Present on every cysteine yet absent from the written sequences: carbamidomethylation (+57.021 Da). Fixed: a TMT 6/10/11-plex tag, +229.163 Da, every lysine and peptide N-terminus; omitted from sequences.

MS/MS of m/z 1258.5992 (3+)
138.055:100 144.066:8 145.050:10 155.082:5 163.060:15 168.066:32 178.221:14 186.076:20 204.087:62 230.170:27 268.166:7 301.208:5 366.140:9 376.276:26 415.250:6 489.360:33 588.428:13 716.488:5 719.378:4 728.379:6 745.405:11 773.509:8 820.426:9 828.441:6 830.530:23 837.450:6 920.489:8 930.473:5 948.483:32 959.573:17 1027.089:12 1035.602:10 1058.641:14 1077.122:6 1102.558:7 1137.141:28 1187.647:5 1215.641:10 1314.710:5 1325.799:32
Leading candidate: AN(HexNAc2Hex8)TTQPGIVEGGQVLK via the M+1 peak 90%
Mods: an N-glycan of composition HexNAc2Hex8 on N2; Elemental formula: C149[13C]8H264N24[15N]2O78; Intensity explained: 77%; Bonds covered: 11 of 15; From protein: Integrin alpha-V (Itgav, P43406); Residues: 73-88; Taxon: Mus musculus; Precursor neutral mass: 3772.776 Da (M+1 peak); Stretches of unproven order: T3-Q5, P6-I8
What each peak is: {"376.28": "y1", "489.36": "y2", "588.43": "y3", "716.49": "y4", "773.51": "y5", "830.53": "y6", "959.57": "y7", "1058.64": "y8", "1325.80": "y11", "301.21": "b1", "415.25": "b2", "745.41": "b5", "728.38": "b5-NH3", "138.06": "oxonium HexNAc fragment", "144.07": "oxonium HexNAc fragment", "168.07": "oxonium HexNAc-2H2O", "186.08": "oxonium HexNAc-H2O", "204.09": "oxonium HexNAc", "366.14": "oxonium HexHexNAc", "1035.60": "Y0 2+", "1137.14": "Y1 2+", "155.08": "int. PG", "268.17": "int. PGI", "230.17": "whole tag"}

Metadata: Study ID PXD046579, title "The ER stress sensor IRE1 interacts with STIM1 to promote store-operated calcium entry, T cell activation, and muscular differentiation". The sample under study is from Mus musculus. Proteolytic enzyme: trypsin. Measured on Orbitrap Fusion Lumos (HCD).